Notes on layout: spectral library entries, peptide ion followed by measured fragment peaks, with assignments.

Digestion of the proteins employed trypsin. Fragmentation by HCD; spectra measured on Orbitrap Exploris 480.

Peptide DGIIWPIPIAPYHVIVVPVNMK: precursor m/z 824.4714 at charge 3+
110.071	81	immonium H
120.081	62	?
129.102	71	y1-18
136.076	44	immonium Y
141.102	93	?
147.113	78	y1
159.092	208	immonium W
183.149	395	int. PI-28
211.144	266	int. PI
258.145	183	a3
272.176	98	int. IW-28
278.154	89	y2
282.182	278	int. PIA
284.140	66	int. WP
286.140	999	b3
300.171	144	int. IW
308.197	54	int. PIP
311.172	135	int. PVN
314.114	77	?
359.135	70	?
375.170	41	y3-17
392.196	147	y3
397.224	190	int. IWP
398.182	51	int. PYH
399.225	234	b4
427.197	120	?
444.224	80	?
472.219	101	?
492.318	90	int. PIPIA
497.250	89	int. PYHV
540.282	43	?
557.308	70	a5
559.990	41	?
568.337	52	y10(2+)
571.290	52	y5-17
585.303	151	b5
588.317	666	y5
610.333	59	int. PYHVI
679.352	84	int. PIAPYH
687.385	143	y6
698.394	171	y12(2+)
709.402	94	int. PYHVIV
733.912	150	y13(2+)
778.424	129	?
786.454	121	y7
808.471	136	?
838.981	679	y15(2+)
879.509	64	?
891.507	80	?
895.522	61	y16(2+)
899.538	227	y8
944.049	129	y17(2+)
988.562	43	?
990.576	121	?
998.606	118	y9
1037.089	68	y18(2+)
1089.645	249	?
1135.668	65	y10
1200.714	49	?
1299.780	100	?
1395.781	225	y12
1466.822	70	y13
1485.857	57	?
1676.955	99	y15
Chance of being right: 99%

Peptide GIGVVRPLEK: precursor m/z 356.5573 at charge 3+
110.071	72	?
115.086	21	?
120.081	292	?
129.102	707	y1-18
130.086	512	y1-17
136.076	108	?
143.118	999	a2
147.113	491	y1
157.097	86	?
171.113	117	b2
173.128	28	?
175.119	90	?
183.113	25	?
183.149	34	?
186.091	24	?
187.071	106	?
187.144	357	?
200.139	24	a3
201.124	44	?
211.144	34	?
215.139	41	?
228.134	33	b3
231.113	168	?
239.151	39	?
240.135	27	?
251.151	22	?
255.145	63	?
255.163	20	?
258.109	80	?
258.145	66	y2-18
261.973	513	?
272.172	49	?
276.155	32	y2
288.203	24	?
297.708	28	?
299.158	24	?
340.186	26	int. PLE
371.234	55	y6(2+)
385.254	26	?
412.267	82	int. GVVR
420.769	27	y7(2+)
425.261	46	?
436.073	130	?
449.279	250	y8(2+)
482.273	49	?
484.243	44	?
486.292	61	y4
499.299	461	?
567.361	26	?
594.408	120	?
595.352	64	?
597.311	104	?
599.136	26	?
600.371	36	?
612.381	25	?
613.366	36	?
622.404	126	?
625.366	21	y5-17
642.390	61	y5
723.451	192	y6-18
741.461	209	y6
751.446	243	?
768.469	22	?
769.457	49	?
Chance of being right: 99%

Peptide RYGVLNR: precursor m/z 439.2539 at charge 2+
110.071	211	?
112.087	229	immonium R-17
113.071	31	?
115.087	98	?
116.071	56	?
120.081	92	?
129.102	200	?
130.086	62	?
136.076	146	immonium Y
140.082	68	?
147.113	80	?
156.077	59	?
157.108	173	y1-18
158.092	125	y1-17
169.134	31	?
175.119	539	y1
177.102	33	?
181.097	77	?
187.108	46	?
197.129	31	?
215.139	57	?
233.129	81	?
244.166	37	?
255.109	83	?
267.158	33	?
272.136	137	y2-17
275.151	108	?
278.647	53	?
303.145	30	b2-17
304.633	37	?
313.147	127	?
319.174	33	?
329.193	32	?
368.193	41	?
377.193	48	b3
385.221	33	y3-17
402.247	40	y3
403.237	34	?
409.730	63	?
421.736	37	?
422.227	112	?
430.249	53	precursor-18(2+)
430.741	999	precursor-17(2+)
443.309	76	?
448.266	120	a4
459.235	89	b4-17
476.262	321	b4
558.336	285	y5
561.351	121	a5
572.320	66	b5-17
589.346	254	b5
606.371	47	?
658.368	41	?
668.410	30	?
675.393	95	a6
686.362	88	b6-17
687.355	47	?
703.388	226	b6
704.380	153	?
721.399	519	y6
731.384	65	?
762.381	43	?
801.427	33	?
818.452	172	?
Chance of being right: 99%

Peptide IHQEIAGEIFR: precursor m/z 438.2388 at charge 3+
110.071	57	immonium H
120.081	125	immonium F
127.086	62	?
129.066	30	?
129.102	56	?
136.076	87	?
141.102	116	?
143.118	30	?
147.113	32	?
158.092	35	y1-17
159.076	26	?
166.061	20	?
169.097	145	?
171.112	20	?
173.092	19	?
173.128	27	?
175.119	228	y1
185.165	34	?
186.124	903	?
187.071	29	?
197.128	24	?
214.119	245	?
215.139	19	?
217.137	33	?
221.129	150	?
240.632	20	?
245.132	24	?
249.123	24	?
251.151	98	b2
258.108	35	int. AGE
261.091	30	?
265.155	33	?
266.125	22	?
271.176	40	?
288.203	261	?
297.174	56	?
305.161	50	y2-17
322.187	96	y2
327.202	30	?
374.174	44	?
379.209	77	b3
395.167	28	int. HQE
417.245	97	?
420.718	44	?
423.162	44	?
435.271	140	y3
446.272	26	?
472.288	43	?
480.256	19	a4
508.251	235	b4
531.260	21	?
548.286	451	?
560.290	19	?
564.313	51	y4
575.316	31	?
603.324	19	b5-18
621.335	338	b5
628.377	196	?
644.345	25	?
661.369	999	?
692.372	145	b6
706.357	34	?
760.437	34	?
770.422	153	?
Chance of being right: 99%